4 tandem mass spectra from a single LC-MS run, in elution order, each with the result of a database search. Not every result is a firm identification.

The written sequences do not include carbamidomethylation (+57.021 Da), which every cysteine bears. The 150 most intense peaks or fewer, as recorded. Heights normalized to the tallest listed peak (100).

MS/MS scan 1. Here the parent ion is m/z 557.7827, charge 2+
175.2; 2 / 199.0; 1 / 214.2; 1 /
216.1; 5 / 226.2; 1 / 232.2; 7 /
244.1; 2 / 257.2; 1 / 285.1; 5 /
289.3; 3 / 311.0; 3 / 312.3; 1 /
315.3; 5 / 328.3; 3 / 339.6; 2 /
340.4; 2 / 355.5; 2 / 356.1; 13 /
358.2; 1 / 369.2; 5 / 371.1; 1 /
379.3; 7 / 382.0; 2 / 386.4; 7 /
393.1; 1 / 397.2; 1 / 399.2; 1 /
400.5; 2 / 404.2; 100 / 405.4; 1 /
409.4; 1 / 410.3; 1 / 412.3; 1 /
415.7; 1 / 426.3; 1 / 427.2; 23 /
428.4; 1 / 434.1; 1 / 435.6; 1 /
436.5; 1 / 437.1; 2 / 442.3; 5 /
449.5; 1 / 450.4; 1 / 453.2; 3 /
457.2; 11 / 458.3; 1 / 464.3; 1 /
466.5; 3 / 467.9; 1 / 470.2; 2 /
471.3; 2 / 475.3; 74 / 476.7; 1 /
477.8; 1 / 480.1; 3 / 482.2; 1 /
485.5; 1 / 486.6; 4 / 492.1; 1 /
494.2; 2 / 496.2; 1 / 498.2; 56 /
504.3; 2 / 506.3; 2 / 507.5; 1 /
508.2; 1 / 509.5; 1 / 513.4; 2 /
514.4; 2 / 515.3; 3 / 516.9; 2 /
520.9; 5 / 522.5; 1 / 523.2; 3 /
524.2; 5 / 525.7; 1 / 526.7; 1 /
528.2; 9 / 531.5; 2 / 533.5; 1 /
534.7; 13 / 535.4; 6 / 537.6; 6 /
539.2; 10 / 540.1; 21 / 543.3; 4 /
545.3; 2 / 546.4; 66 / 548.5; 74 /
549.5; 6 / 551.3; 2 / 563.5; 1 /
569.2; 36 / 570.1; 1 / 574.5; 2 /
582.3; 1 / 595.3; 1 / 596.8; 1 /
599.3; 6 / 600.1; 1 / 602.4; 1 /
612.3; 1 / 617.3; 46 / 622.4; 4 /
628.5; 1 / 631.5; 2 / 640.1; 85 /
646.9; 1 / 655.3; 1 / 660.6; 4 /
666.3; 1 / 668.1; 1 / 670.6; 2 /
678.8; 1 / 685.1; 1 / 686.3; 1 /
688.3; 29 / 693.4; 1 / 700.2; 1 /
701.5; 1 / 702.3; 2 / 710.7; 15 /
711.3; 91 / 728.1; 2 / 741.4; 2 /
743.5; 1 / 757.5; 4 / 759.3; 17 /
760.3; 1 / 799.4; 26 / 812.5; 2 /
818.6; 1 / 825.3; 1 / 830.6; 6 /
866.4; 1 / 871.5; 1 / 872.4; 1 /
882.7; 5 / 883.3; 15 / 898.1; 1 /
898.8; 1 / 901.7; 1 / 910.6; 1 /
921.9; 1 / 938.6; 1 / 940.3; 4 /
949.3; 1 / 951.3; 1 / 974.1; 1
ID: AAAAAAAAAADGGR
Confidence: firm
Elemental formula: C44H75N17O17
Monoisotopic mass: 1113.5527 Da
Error: -1.6 ppm
Matched intensity: 72%
Measured neutral mass: 1113.551 Da
What each peak is:
| m/z | ion |
|---|---|
| 232.2 | y_2 |
| 285.1 | b_4 |
| 289.3 | y_3 |
| 328.3 | a_5 |
| 356.1 | b_5 |
| 404.2 | y_4 |
| 405.4 | y_4+i |
| 427.2 | b_6 |
| 457.2 | y_5-18 |
| 458.3 | y_5-18+i |
| 475.3 | y_5 |
| 498.2 | b_7 |
| 528.2 | y_6-18 |
| 546.4 | y_6 |
| 548.5 | p-18^2 |
| 551.3 | b_8-18 |
| 569.2 | b_8 |
| 570.1 | b_8+i |
| 599.3 | y_7-18 |
| 600.1 | y_7-18+i |
| 617.3 | y_7 |
| 622.4 | b_9-18 |
| 640.1 | b_9 |
| 688.3 | y_8 |
| 711.3 | b_10 |
| 741.4 | y_9-18 |
| 759.3 | y_9 |
| 760.3 | y_9+i |
| 812.5 | y_10-18 |
| 883.3 | b_12 |
| 940.3 | b_13 |

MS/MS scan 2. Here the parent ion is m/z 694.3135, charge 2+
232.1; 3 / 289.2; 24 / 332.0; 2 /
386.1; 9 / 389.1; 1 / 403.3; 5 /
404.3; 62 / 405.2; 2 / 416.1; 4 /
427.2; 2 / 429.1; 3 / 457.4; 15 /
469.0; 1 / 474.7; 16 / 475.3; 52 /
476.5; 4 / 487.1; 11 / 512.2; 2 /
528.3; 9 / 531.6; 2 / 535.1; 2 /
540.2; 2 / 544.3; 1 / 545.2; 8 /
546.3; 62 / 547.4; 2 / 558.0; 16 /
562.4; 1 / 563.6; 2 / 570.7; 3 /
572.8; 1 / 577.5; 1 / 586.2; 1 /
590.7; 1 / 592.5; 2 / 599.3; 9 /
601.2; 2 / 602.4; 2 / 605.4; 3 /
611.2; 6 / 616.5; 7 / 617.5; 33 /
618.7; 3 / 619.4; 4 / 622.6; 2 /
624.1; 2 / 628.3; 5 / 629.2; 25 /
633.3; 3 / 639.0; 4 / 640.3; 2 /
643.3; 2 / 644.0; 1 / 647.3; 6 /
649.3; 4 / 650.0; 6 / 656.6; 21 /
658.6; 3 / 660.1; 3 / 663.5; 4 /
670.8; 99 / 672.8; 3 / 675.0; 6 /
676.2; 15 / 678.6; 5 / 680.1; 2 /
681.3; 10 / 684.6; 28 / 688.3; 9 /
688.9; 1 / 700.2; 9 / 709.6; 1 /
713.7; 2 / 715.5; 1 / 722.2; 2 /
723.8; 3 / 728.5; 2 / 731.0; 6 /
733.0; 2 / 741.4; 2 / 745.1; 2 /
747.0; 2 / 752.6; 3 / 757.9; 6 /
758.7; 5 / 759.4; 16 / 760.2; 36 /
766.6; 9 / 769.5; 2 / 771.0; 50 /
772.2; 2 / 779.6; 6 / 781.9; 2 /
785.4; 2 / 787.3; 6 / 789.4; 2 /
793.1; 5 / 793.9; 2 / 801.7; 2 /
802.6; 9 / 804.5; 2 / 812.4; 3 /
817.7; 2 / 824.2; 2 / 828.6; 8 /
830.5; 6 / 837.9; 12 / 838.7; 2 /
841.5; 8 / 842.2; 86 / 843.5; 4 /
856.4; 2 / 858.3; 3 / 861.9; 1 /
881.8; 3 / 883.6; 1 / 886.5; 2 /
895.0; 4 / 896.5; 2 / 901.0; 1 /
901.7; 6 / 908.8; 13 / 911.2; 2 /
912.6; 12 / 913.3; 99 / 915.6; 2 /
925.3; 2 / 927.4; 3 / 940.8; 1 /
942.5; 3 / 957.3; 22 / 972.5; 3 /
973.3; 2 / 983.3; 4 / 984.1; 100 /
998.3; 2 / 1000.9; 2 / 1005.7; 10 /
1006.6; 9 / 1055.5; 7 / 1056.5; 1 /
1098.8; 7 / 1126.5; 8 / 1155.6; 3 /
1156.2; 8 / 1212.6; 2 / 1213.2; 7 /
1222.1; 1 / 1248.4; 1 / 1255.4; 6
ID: (+27.99)-GGDSAAAAAAAAADGGR
Confidence: good
Elemental formula: C53H86N20O24
Monoisotopic mass: 1386.6124 Da
Error: +0.0 ppm
Matched intensity: 45%
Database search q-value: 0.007
Measured neutral mass: 1386.612 Da
What each peak is:
| m/z | ion |
|---|---|
| 232.1 | y_2 |
| 289.2 | y_3 |
| 386.1 | y_4-18 |
| 404.3 | y_4 |
| 405.2 | y_4+i |
| 416.1 | b_5 |
| 475.3 | y_5 |
| 476.5 | y_5+i |
| 487.1 | b_6 |
| 528.3 | y_6-18 |
| 540.2 | b_7-18 |
| 546.3 | y_6 |
| 547.4 | y_6+i |
| 558.0 | b_7 |
| 599.3 | y_7-18 |
| 611.2 | b_8-18 |
| 617.5 | y_7 |
| 618.7 | y_7+i |
| 629.2 | b_8 |
| 688.3 | y_8 |
| 700.2 | b_9 |
| 759.4 | y_9 |
| 771.0 | b_10 |
| 772.2 | b_10+i |
| 812.4 | y_10-18 |
| 824.2 | b_11-18 |
| 842.2 | b_11 |
| 913.3 | b_12 |
| 972.5 | y_12 |
| 973.3 | y_12+i |

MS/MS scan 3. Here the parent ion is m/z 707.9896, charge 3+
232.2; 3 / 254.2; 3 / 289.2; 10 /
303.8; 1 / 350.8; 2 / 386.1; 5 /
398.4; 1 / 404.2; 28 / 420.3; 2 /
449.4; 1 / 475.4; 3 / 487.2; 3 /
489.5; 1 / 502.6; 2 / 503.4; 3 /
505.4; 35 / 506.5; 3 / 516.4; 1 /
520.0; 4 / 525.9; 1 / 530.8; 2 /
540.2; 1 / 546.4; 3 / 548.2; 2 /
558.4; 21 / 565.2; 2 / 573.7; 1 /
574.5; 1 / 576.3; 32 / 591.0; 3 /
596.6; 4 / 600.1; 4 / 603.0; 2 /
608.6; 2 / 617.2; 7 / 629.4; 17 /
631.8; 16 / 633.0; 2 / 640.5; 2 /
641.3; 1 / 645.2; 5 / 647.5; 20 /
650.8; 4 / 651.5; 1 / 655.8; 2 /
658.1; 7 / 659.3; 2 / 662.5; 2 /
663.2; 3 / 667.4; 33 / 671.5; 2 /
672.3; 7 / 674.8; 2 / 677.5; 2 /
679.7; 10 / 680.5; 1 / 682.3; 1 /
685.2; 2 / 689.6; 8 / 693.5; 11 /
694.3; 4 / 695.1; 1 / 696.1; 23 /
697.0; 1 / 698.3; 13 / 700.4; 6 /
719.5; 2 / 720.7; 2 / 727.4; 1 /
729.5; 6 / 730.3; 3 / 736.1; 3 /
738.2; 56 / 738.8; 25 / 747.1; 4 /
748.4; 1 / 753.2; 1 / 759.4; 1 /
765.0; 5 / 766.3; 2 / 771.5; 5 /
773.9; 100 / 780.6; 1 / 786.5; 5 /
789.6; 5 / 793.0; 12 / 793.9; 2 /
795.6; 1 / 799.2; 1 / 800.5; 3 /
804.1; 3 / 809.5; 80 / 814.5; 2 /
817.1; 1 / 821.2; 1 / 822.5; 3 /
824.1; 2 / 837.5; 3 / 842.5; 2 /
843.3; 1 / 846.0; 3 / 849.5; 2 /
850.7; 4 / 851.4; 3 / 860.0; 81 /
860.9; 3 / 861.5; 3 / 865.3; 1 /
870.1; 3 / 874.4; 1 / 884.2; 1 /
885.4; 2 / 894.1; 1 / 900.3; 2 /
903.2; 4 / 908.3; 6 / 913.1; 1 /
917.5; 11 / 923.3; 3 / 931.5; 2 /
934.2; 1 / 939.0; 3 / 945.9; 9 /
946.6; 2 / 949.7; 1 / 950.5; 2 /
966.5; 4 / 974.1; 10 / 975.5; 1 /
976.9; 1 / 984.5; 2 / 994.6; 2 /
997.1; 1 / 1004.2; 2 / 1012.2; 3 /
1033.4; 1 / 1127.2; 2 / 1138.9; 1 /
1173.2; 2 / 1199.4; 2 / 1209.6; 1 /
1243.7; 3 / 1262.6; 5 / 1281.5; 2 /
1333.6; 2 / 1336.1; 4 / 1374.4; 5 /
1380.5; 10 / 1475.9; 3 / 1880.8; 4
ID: GGDSDAAAAAAAADGGRGGYGGLGR via the M+1 peak
Confidence: good
Elemental formula: C84H133N31O34
Monoisotopic mass: 2119.9631 Da
Matched intensity: 44%
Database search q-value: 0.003
Measured neutral mass: 2120.947 Da (M+1 peak)
What each peak is:
| m/z | ion |
|---|---|
| 232.2 | y_2 |
| 289.2 | a_4 |
| 404.2 | a_5 |
| 558.4 | b_14^2 |
| 645.2 | b_8 |
| 667.4 | y_15^2 |
| 693.5 | b_17^2 |
| 698.3 | b_9-18 |
| 738.8 | y_17^2 |
| 773.9 | y_18^2 |
| 809.5 | y_19^2 |
| 860.0 | b_21^2 |
| 903.2 | y_21^2 |
| 931.5 | y_10-18 |
| 945.9 | b_23^2 |
| 974.1 | b_24^2 |

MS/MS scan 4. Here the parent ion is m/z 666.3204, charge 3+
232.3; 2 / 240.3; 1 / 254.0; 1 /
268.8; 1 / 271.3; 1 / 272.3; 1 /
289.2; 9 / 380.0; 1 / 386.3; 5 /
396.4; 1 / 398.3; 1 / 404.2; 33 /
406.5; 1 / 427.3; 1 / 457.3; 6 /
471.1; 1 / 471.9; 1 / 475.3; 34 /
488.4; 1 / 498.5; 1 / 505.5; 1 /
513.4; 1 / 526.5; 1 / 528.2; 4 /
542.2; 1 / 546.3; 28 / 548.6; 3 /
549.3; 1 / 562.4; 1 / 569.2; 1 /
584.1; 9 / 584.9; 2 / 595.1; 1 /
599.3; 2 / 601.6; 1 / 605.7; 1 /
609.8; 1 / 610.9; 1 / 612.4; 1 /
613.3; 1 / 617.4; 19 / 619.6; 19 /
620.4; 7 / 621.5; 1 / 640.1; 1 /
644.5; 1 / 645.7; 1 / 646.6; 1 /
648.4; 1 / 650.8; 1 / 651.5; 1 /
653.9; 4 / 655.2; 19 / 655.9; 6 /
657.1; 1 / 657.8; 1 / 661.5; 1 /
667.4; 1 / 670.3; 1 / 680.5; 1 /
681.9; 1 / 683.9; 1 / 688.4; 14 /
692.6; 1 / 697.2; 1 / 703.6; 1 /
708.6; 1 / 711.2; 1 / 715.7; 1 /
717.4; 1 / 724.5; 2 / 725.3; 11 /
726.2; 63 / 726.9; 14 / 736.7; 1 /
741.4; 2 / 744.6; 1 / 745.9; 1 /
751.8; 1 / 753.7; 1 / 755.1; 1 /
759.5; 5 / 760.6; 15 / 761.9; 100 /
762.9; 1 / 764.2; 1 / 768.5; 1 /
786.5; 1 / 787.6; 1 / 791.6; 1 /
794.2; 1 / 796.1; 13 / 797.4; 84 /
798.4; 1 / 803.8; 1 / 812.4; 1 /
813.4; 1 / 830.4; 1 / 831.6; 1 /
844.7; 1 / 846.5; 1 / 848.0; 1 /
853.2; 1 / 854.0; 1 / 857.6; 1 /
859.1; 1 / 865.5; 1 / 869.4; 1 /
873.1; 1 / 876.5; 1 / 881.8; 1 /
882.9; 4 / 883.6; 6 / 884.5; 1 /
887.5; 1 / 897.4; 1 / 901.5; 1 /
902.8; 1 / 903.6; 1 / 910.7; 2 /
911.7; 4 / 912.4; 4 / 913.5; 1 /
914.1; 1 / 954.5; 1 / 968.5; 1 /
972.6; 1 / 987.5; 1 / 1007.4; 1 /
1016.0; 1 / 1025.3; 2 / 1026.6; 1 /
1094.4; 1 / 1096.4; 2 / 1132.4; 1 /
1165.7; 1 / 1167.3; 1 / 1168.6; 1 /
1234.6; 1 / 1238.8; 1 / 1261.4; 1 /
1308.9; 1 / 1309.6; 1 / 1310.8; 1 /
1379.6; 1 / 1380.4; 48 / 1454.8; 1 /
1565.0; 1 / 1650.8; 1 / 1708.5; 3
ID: GGRGPGGE(+14.02)SGGAAAAAAAAAADGGR
Confidence: tentative
Lower-ranked matches: GGR(+14.02)GPGGESGGAAAAAAAAAADGGR [speculative]
Measured neutral mass: 1995.939 Da
What each peak is for the first candidate:
| m/z | ion |
|---|---|
| 289.2 | y_3 |
| 386.3 | y_4-18 |
| 404.2 | y_4 |
| 457.3 | y_5-18 |
| 475.3 | y_5 |
| 528.2 | y_6-18 |
| 546.3 | y_6 |
| 584.1 | b_15^2 |
| 599.3 | y_7-18 |
| 617.4 | y_7 |
| 619.6 | b_16^2 |
| 655.2 | b_17^2 |
| 688.4 | y_8 |
| 726.2 | b_19^2 |
| 759.5 | y_9 |
| 761.9 | b_20^2 |
| 797.4 | b_21^2 |

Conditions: Sampled organism(s): Trichonephila clavipes. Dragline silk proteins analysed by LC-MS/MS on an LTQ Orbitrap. Experimental condition: material: dragline silk. Digestion was done with trypsin. Mass spectrometer used: LTQ Orbitrap. MS2 resolution: low (0.5 m/z tolerance).